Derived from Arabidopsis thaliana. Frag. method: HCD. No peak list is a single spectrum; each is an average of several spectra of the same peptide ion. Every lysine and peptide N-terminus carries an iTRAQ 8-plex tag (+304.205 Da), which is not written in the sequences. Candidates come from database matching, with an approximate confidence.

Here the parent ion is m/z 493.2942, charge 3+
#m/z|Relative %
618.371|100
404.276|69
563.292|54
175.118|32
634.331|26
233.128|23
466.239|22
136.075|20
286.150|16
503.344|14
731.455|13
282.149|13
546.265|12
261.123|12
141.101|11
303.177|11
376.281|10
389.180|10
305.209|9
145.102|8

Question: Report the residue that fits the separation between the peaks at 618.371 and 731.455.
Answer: A difference of 113.084 is observed; it matches leucine or isoleucine (L/I), residue mass 113.084.

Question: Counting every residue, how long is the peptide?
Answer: Its length is 10 residues.

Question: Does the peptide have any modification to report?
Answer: No.

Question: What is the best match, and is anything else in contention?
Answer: VVDLLAPYQR - 99%

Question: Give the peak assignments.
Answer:
imm. Y	136.075
y1	175.118
int. PY-CO	233.128
int. PY	261.123
y4^2	282.149
y2-NH3	286.150
y2	303.177
intact tag	305.209
a1	376.281
int. PYQ	389.180
b1	404.276
y3	466.239
b2	503.344
y4-NH3	546.265
y4	563.292
b3	618.371
y5	634.331
b4	731.455

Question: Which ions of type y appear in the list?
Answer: y1, y2, y3, y4 and y5.

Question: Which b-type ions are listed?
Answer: b1, b2, b3 and b4.